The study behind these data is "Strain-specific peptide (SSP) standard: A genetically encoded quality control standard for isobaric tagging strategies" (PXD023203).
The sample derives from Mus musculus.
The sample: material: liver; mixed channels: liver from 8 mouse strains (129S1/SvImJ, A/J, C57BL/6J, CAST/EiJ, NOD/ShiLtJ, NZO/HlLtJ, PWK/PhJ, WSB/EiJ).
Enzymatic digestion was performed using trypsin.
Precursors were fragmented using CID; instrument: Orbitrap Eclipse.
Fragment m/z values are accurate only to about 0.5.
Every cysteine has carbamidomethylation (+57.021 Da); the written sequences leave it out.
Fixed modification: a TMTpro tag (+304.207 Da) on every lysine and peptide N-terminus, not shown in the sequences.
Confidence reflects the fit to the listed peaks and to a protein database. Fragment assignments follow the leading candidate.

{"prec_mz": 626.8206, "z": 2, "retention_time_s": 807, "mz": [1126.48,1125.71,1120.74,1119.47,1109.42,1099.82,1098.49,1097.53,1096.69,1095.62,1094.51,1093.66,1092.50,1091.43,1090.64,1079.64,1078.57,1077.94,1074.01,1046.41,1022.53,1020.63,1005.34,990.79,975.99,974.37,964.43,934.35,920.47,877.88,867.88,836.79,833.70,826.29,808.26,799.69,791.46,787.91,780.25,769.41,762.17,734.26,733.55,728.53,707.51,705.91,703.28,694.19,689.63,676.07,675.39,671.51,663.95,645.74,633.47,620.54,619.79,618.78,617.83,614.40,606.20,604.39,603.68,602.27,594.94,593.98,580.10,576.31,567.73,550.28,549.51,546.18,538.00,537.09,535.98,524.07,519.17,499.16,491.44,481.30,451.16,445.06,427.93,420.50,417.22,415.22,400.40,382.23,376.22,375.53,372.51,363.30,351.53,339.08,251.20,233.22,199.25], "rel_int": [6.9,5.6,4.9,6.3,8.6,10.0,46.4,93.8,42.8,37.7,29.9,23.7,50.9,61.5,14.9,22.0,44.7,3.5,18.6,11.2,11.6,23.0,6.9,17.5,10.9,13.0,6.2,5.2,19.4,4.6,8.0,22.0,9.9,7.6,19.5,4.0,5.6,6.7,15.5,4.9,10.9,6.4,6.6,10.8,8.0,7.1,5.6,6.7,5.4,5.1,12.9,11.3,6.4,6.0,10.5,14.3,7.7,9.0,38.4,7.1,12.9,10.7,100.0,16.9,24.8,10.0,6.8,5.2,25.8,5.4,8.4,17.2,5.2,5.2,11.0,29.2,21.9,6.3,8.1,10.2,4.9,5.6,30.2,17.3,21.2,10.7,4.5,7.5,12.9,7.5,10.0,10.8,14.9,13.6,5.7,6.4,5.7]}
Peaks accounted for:
  417.22 y3+
  546.18 y4+
  633.47 y5+
  376.22 b1+
  491.44 b2+
  620.54 b3+
  707.51 b4+
  1078.57 b7+
  400.40 y3-NH3+
  602.27 b3-H2O+
  617.83 p-H2O++
  1079.64 b7+ isotope
Best candidate: AS(fo)ESELER
Confidence in the match: tentative
Competing matches: none
Measured neutral mass: 1251.627 Da